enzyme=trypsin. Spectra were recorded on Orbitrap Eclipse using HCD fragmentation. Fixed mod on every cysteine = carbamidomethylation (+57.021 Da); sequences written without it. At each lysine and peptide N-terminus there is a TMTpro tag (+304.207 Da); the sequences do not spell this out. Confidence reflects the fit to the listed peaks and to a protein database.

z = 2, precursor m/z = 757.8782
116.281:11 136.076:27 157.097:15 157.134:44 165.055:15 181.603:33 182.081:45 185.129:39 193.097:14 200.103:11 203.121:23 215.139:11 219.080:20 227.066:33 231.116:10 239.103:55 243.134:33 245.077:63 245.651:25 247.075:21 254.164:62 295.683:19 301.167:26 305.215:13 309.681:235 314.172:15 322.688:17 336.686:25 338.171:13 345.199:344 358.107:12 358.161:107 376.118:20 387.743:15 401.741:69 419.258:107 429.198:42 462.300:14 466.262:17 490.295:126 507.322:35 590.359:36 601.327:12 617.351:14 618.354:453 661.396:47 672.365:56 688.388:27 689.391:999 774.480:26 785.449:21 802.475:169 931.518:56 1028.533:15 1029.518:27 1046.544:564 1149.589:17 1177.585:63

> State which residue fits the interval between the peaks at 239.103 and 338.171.
Subtraction gives 99.068, which matches the residue mass of valine (V) (99.068).

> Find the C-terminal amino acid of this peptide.
It is tyrosine (Y).

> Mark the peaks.
182.081 = y1+ +Y; 239.103 = y2+ +G; 338.171 = y3+ +V; 419.258 = b1+ +N; 490.295 = b2+ +A; 618.354 = b3+ +Q; 689.391 = b4+ +A; 802.475 = b5+ +I; 931.518 = b6+ +E; 1046.544 = b7+ +D; 1177.585 = b8+ +M; 601.327 = b3-NH3+; 672.365 = b4-NH3+; 785.449 = b5-NH3+; 1028.533 = b7-H2O+; 1029.518 = b7-NH3+; 462.300 = a2+; 590.359 = a3+; 661.396 = a4+; 774.480 = a5+; 1149.589 = a8+; 157.097 = int(VG); 157.134 = int(AI-CO); 185.129 = int(AI); 200.103 = int(AQ); 203.121 = int(MV-CO); 215.139 = int(IE-CO); 219.080 = int(DM-CO); 227.066 = int(ED-H2O); 231.116 = int(MV); 243.134 = int(IE); 245.077 = int(ED); 247.075 = int(DM); 314.172 = int(AIE); 358.107 = int(EDM-H2O); 358.161 = int(IED); 376.118 = int(EDM); 429.198 = int(AIED); 136.076 = immonium Y; 305.215 = intact tag

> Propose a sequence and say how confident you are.
NAQAIEDMVGY (0.99)

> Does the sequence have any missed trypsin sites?
None were missed.

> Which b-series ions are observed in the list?
b1, b2, b3, b4, b5, b6, b7 and b8.